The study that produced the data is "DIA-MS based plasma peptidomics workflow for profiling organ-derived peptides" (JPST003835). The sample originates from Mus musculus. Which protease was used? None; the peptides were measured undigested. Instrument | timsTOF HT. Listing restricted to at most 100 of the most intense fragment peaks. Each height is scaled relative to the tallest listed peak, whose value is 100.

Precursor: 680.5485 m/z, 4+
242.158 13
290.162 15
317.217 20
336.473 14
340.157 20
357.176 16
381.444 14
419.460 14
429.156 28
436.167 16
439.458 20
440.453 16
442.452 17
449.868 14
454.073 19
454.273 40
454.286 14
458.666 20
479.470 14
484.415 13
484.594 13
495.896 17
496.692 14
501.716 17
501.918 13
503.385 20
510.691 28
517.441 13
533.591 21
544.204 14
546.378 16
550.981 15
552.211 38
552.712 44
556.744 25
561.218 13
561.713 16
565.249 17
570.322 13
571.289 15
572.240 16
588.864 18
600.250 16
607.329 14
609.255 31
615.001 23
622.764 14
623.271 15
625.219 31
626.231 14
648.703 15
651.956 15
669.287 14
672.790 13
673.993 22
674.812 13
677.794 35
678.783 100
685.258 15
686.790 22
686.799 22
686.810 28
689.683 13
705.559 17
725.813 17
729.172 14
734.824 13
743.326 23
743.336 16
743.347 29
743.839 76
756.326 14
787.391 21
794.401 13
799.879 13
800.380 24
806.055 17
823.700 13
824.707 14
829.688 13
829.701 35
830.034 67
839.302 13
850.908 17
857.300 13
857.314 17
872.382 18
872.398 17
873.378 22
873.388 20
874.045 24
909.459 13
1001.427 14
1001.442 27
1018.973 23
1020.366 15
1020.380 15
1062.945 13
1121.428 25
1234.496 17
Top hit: TMEDHAGDYTLLQDQEGDMDHGLK, probability 0.99
PTMs: none; Elemental formula: C112H171N31O44S2; Mass error: +4.1 ppm; Cleavages seen: 14 of 23; Observed mass: 2718.165 Da; Order not fixed by the main ion series: E3-A6, G7-D8, G17-D20, G22-K24
Fragment annotation:
m/z 317.217: y3+
m/z 357.176: int(LQD)
m/z 429.156: b8++
m/z 454.273: y4+
m/z 495.896: y13+++
m/z 510.691: b9++
m/z 533.591: y14+++
m/z 552.211: b10-H2O++
m/z 552.712: b10-H2O++ 13C
m/z 556.744: y10-NH3++
m/z 561.218: b10++
m/z 565.249: y10++
m/z 622.764: y11++
m/z 623.271: y11++ 13C
m/z 677.794: y12-H2O++
m/z 685.258: b6+
m/z 686.790: y12++
m/z 734.824: y13-NH3++
m/z 743.336: y13++
m/z 799.879: y14++
m/z 800.380: y14++ 13C
m/z 829.701: y22+++
m/z 830.034: y22+++ 13C
m/z 839.302: b8-H2O+
m/z 857.314: b8+
m/z 872.398: y8+
m/z 873.378: y23+++
m/z 1001.427: b18-H2O++
m/z 1001.442: y9+
m/z 1020.366: b9+
m/z 1121.428: b10+
m/z 1234.496: b11+